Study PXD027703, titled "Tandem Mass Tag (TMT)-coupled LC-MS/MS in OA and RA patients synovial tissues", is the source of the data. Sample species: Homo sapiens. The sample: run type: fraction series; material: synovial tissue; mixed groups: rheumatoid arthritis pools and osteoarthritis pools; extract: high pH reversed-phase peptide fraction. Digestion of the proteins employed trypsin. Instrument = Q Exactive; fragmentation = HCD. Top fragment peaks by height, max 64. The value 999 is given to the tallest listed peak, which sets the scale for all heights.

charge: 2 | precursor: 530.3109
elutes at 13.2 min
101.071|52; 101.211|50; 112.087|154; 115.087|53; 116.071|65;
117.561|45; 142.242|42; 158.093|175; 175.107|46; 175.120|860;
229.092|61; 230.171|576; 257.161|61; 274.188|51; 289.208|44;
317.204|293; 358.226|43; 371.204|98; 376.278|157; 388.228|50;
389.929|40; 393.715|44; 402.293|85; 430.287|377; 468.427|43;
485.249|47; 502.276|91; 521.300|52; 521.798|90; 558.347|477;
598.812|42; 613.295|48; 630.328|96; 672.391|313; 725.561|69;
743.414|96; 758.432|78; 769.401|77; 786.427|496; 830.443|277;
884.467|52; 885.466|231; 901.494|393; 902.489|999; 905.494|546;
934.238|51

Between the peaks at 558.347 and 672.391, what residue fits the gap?
Taking the difference yields 114.044, in agreement with asparagine (N), residue mass 114.043.

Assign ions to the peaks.
| m/z | ion |
|---|---|
| 175.120 | y1 |
| 274.188 | y2 |
| 388.228 | y3 |
| 502.276 | y4 |
| 630.328 | y5 |
| 743.414 | y6 |
| 317.204 | b1 |
| 430.287 | b2 |
| 558.347 | b3 |
| 672.391 | b4 |
| 786.427 | b5 |
| 158.093 | y1-NH3 |
| 257.161 | y2-NH3 |
| 371.204 | y3-NH3 |
| 485.249 | y4-NH3 |
| 769.401 | b5-NH3 |
| 289.208 | a1 |
| 402.293 | a2 |
| 758.432 | a5 |
| 521.300 | precursor-H2O 2+ |
| 521.798 | precursor-NH3 2+ |
| 229.092 | internal-NN |
| 101.071 | imm. Q |
| 112.087 | imm. R-NH3 |
| 230.171 | cleaved tag |

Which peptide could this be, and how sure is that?
[TMT6plex]-SIQNNVR
Confidence: 0.99

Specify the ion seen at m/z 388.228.
The peak at m/z 388.228 is assigned to y3, which represents the last 3 residues (NVR), charge 1+.

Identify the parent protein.
Inter-alpha-trypsin inhibitor heavy chain H4 (ITIH4, Q14624), residues 397 to 403.

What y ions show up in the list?
y1, y2, y3, y4, y5 and y6.

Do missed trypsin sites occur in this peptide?
Zero.